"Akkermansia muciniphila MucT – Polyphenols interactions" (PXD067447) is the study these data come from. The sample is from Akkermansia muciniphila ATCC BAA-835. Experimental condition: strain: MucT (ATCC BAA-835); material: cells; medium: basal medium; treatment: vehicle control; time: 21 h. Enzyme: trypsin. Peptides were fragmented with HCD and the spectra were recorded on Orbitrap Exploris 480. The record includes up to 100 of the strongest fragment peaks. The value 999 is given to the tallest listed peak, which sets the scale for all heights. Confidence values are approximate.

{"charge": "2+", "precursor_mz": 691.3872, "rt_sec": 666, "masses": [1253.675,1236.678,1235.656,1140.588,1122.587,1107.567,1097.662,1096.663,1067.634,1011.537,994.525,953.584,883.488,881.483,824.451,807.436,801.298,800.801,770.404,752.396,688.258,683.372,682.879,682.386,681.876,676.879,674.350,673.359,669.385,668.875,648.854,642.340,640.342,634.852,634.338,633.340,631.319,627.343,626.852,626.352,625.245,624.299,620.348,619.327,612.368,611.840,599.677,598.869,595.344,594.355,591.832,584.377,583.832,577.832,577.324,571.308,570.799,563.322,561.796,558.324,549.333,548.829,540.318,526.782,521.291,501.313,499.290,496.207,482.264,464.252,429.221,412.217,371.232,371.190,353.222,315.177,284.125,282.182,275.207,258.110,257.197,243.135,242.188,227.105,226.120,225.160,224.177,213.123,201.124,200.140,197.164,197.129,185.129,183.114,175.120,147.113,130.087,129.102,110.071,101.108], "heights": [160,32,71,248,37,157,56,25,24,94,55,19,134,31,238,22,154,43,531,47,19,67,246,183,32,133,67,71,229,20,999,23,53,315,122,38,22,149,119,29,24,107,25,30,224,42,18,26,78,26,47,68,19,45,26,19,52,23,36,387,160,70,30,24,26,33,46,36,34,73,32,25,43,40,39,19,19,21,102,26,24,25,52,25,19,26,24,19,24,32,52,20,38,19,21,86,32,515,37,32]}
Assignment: KLEQLPDGPEKK, secure
Modifications: none
Elemental formula: C61H104N16O20
Mass error: -1.0 ppm
Share of listed intensity explained: 56%
Cleavages seen: 10 of 11
Species: Akkermansia muciniphila
Neutral mass: 1380.760 Da
Order not fixed by the main ion series: P9-E10
Assigned peaks: 147.113 y1 | 275.207 y2 | 501.313 y4 | 558.324 y5 | 673.359 y6 | 770.404 y7 | 883.488 y8 | 1011.537 y9 | 1140.588 y10 | 570.799 y10++ | 1253.675 y11 | 627.343 y11++ | 242.188 b2 | 371.232 b3 | 499.290 b4 | 612.368 b5 | 824.451 b7 | 881.483 b8 | 1107.567 b10 | 1235.656 b11 | 129.102 y1-H2O | 130.087 y1-NH3 | 257.197 y2-H2O | 540.318 y5-H2O | 752.396 y7-H2O | 994.525 y9-NH3 | 1122.587 y10-H2O | 561.796 y10-H2O++ | 224.177 b2-H2O | 225.160 b2-NH3 | 353.222 b3-H2O | 482.264 b4-NH3 | 594.355 b5-H2O | 595.344 b5-NH3 | 807.436 b7-NH3 | 101.108 a1 | 584.377 a5 | 682.386 p-H2O++ | 682.879 p-NH3++ | 227.105 PE internal | 243.135 LE internal | 258.110 EQ internal | 284.125 GPE internal | 371.190 LEQ internal | 412.217 GPEK internal | 496.207 PDGPE internal | 624.299 PDGPEK internal